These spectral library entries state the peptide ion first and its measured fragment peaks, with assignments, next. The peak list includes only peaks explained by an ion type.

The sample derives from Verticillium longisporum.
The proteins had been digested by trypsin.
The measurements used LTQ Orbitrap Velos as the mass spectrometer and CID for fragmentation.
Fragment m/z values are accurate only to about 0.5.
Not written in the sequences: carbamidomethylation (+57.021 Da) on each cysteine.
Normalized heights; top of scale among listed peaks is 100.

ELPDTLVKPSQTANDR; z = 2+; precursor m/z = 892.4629
[883.73, 100] = prec-H2O^2
[771.69, 60] = y14^2
[1016.51, 53] = y9
[665.64, 48] = y12^2
[1115.69, 24] = y10
[828.11, 22] = y15^2
[870.53, 20] = y8-H2O
[768.51, 11] = b7
[871.55, 11] = y8-H2O 13C
[1609.89, 10] = b15
[750.33, 9] = b7-H2O
[1017.55, 9] = y9 13C
[508.90, 5] = y9^2
[427.29, 4] = a4
[1228.69, 4] = y11
[475.39, 3] = y4
[791.54, 3] = y7
[888.51, 3] = y8
Reliability: secure

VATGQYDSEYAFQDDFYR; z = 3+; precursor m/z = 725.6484
[715.29, 100] = y5
[593.28, 48] = b11^2
[1185.44, 48] = b11
[843.43, 39] = y6
[666.72, 37] = b12^2
[990.36, 33] = y7
[716.45, 28] = y5 13C
[1114.49, 27] = b10
[557.80, 23] = b10^2
[919.52, 23] = b16^2
[1000.99, 23] = b17^2
[951.38, 20] = b9
[612.81, 16] = y9^2
[584.29, 15] = b11-H2O^2
[531.30, 15] = y8^2
[422.22, 15] = y6^2
[952.86, 15] = y15^2
[1186.54, 13] = b11 13C
[822.43, 11] = b8
Reliability: secure

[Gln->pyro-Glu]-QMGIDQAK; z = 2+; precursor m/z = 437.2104
[427.95, 100] = prec-H2O^2
[461.25, 98] = y4
[413.12, 65] = b4
[385.24, 12] = a4
[631.40, 8] = y6
[727.38, 5] = b7
[528.15, 4] = b5
[414.30, 3] = b4 13C
Reliability: probable

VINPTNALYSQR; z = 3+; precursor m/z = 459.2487
[553.31, 100] = y4
[582.48, 47] = y10^2
[710.45, 43] = b7
[412.10, 37] = b8^2
[390.44, 29] = y3
[277.19, 20] = y4^2
[573.32, 16] = y10-H2O^2
[823.38, 13] = b8
[355.59, 12] = b7^2
[493.64, 12] = b9^2
[666.64, 11] = y5
[373.35, 11] = y3-NH3
[333.70, 8] = y5^2
[213.14, 6] = b2
[175.22, 4] = y1
[369.36, 4] = y6^2
[303.21, 3] = y2
Reliability: secure